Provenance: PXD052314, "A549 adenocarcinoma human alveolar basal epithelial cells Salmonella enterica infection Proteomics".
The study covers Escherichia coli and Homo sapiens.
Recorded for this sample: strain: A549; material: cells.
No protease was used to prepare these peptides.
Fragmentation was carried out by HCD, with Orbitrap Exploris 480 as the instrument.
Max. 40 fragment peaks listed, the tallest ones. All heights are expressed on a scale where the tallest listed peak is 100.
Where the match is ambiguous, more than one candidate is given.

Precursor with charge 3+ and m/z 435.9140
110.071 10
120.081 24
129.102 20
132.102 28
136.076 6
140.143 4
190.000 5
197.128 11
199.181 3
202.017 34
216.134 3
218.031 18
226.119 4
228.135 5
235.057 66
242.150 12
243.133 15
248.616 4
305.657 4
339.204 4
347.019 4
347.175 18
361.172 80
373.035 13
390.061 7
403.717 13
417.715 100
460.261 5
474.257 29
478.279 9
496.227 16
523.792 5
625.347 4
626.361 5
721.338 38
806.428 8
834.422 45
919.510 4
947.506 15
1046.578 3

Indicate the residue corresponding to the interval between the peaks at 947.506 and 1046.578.
Taking the difference yields 99.072, in agreement with valine (V), residue mass 99.068.

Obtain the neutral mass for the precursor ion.
1304.720 Da, obtained as 3 × (m/z − 1.00728).

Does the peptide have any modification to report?
No.

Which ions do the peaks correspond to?
y1 +L (132.102); b4 (496.227); b4^2+ (248.616); b6 +PQ (721.338); b6^2+ (361.172); b7 +L (834.422); b7^2+ (417.715); b8 +I (947.506); b8^2+ (474.257); b9 +V (1046.578); b9^2+ (523.792); y2-18 (242.150); y2-17 (243.133); a7 (806.428); a8 (919.510); int. PQ (226.119); int. VQ (228.135); int. PQL (339.204); immonium H (110.071)

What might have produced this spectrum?
HRSDPQLIVQL
Match confidence: 0.99